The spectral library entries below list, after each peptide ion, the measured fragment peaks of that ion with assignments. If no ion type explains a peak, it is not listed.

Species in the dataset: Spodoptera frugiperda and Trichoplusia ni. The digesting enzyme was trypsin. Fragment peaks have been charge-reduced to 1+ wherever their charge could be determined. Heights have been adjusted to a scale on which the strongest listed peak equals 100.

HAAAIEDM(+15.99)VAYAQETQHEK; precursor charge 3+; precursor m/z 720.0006
136.076 (17) [imm. Y],
181.109 (4) [a2],
200.104 (3) [int AQ],
207.113 (5) [y3^2],
209.103 (13) [b2],
235.108 (5) [int AY],
245.077 (3) [int ED],
258.146 (2) [y2-18],
262.131 (2) [b3-18],
263.070 (5) [int DM(+15.99)],
267.109 (4) [int HE],
276.157 (2) [y2],
280.140 (5) [b3],
297.158 (2) [b6^2],
351.177 (12) [b4],
374.101 (9) [int EDM(+15.99)-18],
392.112 (4) [int EDM(+15.99)],
396.188 (3) [y3-17],
413.215 (16) [y3],
436.268 (3) [a5],
464.264 (24) [b5],
496.218 (2) [int ETQH],
523.263 (2) [y4-18],
524.252 (2) [y4-17],
541.273 (3) [y4],
593.307 (13) [b6],
642.322 (16) [y5],
690.322 (3) [b7-18],
708.332 (54) [b7],
771.365 (18) [y6],
791.368 (9) [b8-64],
837.353 (8) [b8-18],
855.367 (100) [b8],
881.410 (4) [y7-18],
882.398 (19) [y7-17],
890.436 (5) [b9-64],
899.424 (22) [y7],
952.457 (2) [y8-18],
953.440 (2) [y8-17],
954.437 (28) [b9],
961.473 (9) [b10-64],
970.461 (56) [y8],
1025.475 (35) [b10],
1116.503 (4) [y9-17],
1133.522 (68) [y9],
1188.545 (6) [b11],
1204.561 (49) [y10],
1259.570 (2) [b12],
1303.628 (8) [y11]
Estimated confidence: confident, 99%

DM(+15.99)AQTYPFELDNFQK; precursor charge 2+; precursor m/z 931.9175
129.102 (7) [y1-18],
136.076 (68) [imm. Y],
147.112 (6) [y1],
263.070 (33) [b2],
334.107 (8) [b3],
536.286 (8) [y4],
545.195 (6) [b5-18],
651.313 (7) [y5],
1137.563 (100) [y9],
1300.622 (16) [y10]
Estimated confidence: confident, 99%

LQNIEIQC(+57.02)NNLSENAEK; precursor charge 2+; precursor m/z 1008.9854
147.114 (16) [y1],
228.134 (23) [int NI],
242.150 (62) [b2],
356.194 (100) [b3],
357.175 (30) [int NIE],
461.231 (17) [y4],
598.315 (26) [b5],
677.313 (63) [y6],
1018.486 (24) [y9],
1178.502 (60) [y10],
1306.572 (35) [y11],
1419.659 (71) [y12],
1548.699 (37) [y13]
Estimated confidence: confident, 99%